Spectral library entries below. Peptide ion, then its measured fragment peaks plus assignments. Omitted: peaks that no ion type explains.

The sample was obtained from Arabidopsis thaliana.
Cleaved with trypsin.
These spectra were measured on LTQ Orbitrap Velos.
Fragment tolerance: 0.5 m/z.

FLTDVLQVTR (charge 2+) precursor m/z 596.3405
233.2 92 a2
261.2 97 b2
276.2 66 y2
357.2 29 y3-H2O
362.2 44 b3
363.3 11 b3 M+1
375.2 91 y3
466.4 77 y8++
477.2 31 b4
503.1 231 y4
504.2 53 y4 M+1
576.3 130 b5
587.4 999 prec-H2O++
616.3 282 y5
617.4 51 y5 M+1
671.3 30 b6-H2O
689.4 85 b6
715.5 67 y6
716.4 26 y6 M+1
817.3 56 b7
830.5 107 y7
831.5 37 y7 M+1
916.5 76 b8
917.5 28 b8 M+1
931.5 382 y8
932.5 132 y8 M+1
1017.4 41 b9
1018.5 22 b9 M+1
ID confidence: 0.99